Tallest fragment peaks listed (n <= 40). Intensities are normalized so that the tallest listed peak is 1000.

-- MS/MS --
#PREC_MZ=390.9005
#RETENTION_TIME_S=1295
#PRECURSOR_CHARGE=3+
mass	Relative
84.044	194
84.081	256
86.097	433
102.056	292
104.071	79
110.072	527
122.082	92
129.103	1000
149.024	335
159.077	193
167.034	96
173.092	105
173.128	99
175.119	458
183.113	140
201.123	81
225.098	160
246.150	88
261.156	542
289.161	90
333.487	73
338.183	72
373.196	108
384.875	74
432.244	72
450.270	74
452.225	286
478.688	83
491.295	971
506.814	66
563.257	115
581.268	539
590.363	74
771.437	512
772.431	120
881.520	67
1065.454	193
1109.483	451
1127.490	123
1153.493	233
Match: SAIKPNKDGLK (confidence 0.90)
Intensity explained: 28%
Protein match: Mis18-binding protein 1 (MIS18BP1, Q6P0N0)
Taxon: Homo sapiens
Precursor neutral mass: 1169.680 Da
Annotation: y4 (432.24), y7 (771.44), y8++ (450.27), y9++ (506.81), b2 (159.08), y1-H2O (129.10), y8-H2O (881.52), K-NH3 immonium (84.08), L/I immonium (86.10)

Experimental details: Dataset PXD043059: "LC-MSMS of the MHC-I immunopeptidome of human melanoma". Source species: Homo sapiens. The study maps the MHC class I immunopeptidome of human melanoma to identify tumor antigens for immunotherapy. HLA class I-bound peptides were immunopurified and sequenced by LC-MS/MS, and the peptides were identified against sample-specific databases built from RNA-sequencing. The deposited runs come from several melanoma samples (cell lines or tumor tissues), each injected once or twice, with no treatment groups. Sample details: extract: MHC class I immunoprecipitated peptides. Digestion protocol: none (no protease). Acquisition instrument: orbitrap.